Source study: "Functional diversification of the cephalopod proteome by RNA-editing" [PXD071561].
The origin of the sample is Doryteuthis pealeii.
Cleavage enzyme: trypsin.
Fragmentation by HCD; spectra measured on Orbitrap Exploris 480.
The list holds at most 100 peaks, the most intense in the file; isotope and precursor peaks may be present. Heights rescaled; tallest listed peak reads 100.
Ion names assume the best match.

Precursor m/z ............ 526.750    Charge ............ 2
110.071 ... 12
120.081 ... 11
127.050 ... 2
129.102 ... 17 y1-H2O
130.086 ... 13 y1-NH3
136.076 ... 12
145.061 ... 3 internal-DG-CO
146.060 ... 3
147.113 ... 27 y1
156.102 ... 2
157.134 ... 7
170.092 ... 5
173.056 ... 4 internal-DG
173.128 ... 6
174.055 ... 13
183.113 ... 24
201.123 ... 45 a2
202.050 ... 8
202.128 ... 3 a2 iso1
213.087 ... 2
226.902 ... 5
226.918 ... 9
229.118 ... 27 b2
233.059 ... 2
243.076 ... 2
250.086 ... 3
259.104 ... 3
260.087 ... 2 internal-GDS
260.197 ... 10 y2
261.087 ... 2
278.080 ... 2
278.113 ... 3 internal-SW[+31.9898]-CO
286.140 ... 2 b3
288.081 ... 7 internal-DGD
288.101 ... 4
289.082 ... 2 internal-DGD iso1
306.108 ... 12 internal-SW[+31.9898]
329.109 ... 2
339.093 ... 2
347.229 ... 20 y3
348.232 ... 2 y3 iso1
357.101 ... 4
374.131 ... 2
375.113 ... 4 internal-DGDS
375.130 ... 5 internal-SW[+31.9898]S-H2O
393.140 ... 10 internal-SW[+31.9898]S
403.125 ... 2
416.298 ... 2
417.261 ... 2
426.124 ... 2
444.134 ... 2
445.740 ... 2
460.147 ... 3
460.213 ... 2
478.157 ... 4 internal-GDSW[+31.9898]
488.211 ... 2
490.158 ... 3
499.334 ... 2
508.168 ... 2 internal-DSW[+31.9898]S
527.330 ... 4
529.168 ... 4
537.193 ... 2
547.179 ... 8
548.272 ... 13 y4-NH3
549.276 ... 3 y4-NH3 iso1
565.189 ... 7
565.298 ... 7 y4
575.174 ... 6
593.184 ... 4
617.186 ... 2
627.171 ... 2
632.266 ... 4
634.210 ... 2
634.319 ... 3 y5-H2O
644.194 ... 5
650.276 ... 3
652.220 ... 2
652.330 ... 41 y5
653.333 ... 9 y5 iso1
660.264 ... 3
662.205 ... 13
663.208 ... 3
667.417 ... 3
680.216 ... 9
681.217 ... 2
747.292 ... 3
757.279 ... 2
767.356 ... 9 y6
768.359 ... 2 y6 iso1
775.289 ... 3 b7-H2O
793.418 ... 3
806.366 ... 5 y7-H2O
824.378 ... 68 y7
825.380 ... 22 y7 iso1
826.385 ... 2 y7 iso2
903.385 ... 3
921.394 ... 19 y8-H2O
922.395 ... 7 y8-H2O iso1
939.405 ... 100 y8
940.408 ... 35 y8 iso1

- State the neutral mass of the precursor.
  Take the m/z, subtract 1.00728, multiply what remains by 2, and you get 1051.485 Da.

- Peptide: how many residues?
  It contains 9 residues.

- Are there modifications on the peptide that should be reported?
  Yes. On the peptide: dioxidation on W6.

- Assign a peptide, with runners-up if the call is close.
  IDGDSW[+31.9898]SIK (90%)